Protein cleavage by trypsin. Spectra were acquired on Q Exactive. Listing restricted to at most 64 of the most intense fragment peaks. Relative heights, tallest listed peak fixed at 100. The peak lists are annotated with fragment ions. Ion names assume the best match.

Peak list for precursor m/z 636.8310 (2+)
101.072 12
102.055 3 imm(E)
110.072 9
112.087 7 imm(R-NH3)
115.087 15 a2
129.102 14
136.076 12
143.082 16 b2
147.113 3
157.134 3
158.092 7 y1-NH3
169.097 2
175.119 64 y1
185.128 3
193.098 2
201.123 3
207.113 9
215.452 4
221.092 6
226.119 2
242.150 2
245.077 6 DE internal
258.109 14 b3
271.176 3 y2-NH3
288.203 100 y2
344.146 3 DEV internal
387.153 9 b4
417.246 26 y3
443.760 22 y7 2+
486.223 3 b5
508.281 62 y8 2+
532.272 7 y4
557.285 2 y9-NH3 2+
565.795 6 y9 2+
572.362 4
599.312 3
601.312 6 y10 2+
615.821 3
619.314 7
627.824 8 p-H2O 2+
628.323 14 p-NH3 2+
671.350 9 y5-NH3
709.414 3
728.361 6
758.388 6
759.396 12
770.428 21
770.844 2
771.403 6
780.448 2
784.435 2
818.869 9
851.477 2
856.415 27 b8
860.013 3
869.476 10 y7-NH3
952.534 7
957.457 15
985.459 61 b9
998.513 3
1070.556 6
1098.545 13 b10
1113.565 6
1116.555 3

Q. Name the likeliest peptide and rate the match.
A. {"AADEVVRDEIR": "high, 99%"}

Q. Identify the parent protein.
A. GMP synthase [glutamine-hydrolyzing] (guaA, Q0RRK6), residues 462 to 472.

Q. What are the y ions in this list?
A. y1, y2, y3, y4, y7, y8, y9 and y10.